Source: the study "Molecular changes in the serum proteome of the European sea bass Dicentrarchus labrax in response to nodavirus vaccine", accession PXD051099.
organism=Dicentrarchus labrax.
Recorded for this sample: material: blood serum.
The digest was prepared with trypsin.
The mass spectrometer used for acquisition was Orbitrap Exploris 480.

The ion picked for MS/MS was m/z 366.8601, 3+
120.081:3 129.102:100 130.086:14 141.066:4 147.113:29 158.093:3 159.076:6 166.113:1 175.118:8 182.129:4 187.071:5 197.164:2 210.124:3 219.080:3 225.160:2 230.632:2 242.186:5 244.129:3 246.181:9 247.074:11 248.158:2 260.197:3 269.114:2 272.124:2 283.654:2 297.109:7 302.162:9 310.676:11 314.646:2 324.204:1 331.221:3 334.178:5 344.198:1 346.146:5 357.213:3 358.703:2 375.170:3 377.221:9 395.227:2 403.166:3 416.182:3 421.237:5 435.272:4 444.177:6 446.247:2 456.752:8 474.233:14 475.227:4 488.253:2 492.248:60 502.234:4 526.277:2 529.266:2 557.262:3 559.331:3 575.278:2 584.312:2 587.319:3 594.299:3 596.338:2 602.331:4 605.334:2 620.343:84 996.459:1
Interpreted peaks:
  175.118 y1 +R
  331.221 y2 +R
  166.113 y2(2+)
  446.247 y3 +D
  421.237 y7(2+)
  456.752 y8(2+) +A
  187.071 b2 +GE
  158.093 y1-NH3
  526.277 y4-NH3
  159.076 a2
Rank 1: GEAGLQPDRR [0.90]
Mods: none
Elemental formula: C44H75N17O16
Monoisotopic mass: 1097.5578 Da
Precursor mass error: +0.6 ppm
Explained intensity: 8%
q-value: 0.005
Protein match: B30.2/SPRY domain-containing protein (si:ch211-14a17.10, A0A8P4GA14)
Protein positions: 231-240
Organism: Dicentrarchus labrax
Order taken from the database: G1-E2, G4-P7